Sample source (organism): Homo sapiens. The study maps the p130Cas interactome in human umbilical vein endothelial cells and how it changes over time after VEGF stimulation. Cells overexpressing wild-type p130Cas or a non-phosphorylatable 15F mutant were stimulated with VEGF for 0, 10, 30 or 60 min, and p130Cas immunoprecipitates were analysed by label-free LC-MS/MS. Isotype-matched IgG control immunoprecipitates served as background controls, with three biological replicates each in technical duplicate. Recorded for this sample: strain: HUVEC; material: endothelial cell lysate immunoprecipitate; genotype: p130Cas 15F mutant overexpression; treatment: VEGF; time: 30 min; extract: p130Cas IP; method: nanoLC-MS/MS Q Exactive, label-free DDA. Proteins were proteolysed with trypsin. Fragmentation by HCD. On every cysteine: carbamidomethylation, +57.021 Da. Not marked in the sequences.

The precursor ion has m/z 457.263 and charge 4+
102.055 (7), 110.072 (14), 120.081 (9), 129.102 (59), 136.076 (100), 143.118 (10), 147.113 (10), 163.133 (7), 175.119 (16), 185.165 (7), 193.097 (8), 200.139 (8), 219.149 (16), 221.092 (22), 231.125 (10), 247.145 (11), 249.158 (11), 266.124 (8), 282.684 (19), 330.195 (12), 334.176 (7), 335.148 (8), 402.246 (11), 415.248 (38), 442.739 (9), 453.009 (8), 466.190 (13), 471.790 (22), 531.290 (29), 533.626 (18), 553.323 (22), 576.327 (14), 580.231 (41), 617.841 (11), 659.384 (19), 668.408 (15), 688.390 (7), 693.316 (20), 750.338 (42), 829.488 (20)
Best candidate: VKHQVEYLGLKENIR, almost certain
Calculated mass: 1825.0210 Da
Share of listed intensity explained: 53%
Backbone bonds with an ion: 11 of 14
Neutral mass: 1825.023 Da
Peak assignments:
102.06  imm(E)
110.07  imm(H)
136.08  imm(Y)
175.12  y1+
247.15  b4++
266.12  internal-HQ
330.20  y5++
334.18  internal-YLG
402.25  y3+
415.25  y7++
442.74  b7++
453.01  p-NH3++++
471.79  y8++
531.29  y4+
533.63  y13+++
553.32  y9++
576.33  y14+++
617.84  y10++
659.38  y5+
829.49  y7+